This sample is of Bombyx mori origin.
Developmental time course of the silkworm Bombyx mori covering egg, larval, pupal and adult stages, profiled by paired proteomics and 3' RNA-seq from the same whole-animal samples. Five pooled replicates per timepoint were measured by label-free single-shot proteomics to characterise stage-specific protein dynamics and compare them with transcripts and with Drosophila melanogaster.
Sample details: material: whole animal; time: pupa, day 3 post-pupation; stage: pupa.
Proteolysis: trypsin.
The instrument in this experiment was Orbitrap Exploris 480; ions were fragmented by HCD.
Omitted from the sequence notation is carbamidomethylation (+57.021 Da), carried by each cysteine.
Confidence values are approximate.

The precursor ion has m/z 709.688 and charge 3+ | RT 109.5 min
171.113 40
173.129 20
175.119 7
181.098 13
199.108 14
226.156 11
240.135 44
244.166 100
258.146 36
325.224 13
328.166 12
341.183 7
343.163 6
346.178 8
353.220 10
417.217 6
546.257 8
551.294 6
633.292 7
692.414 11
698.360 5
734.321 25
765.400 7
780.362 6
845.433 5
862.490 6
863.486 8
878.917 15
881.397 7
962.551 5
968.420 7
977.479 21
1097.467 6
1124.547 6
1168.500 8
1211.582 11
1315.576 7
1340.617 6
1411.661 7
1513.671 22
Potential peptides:
1) GLSIPTFAESFPDKFMDPK 99%
Theoretical neutral mass: 2126.0394 Da; Share of listed intensity explained: 73%; Bond coverage: 10 of 18; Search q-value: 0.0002
Assigned peaks:
171.113 b(2)
181.098 int(PT-H2O)
199.108 int(PT)
226.156 y(2)-H2O
240.135 b(3)-H2O
244.166 y(2)
258.146 b(3)
328.166 int(PTF-H2O)
341.183 y(3)-H2O
346.178 int(PTF)
353.220 b(4)-H2O
417.217 int(PTFA)
546.257 int(PTFAE)
633.292 int(PTFAES)
734.321 int(PDKFMD)
765.400 y(6)
878.917 y(15) 2+
977.479 y(8)
1124.547 y(9)
1211.582 y(10)
1340.617 y(11)
1411.661 y(12)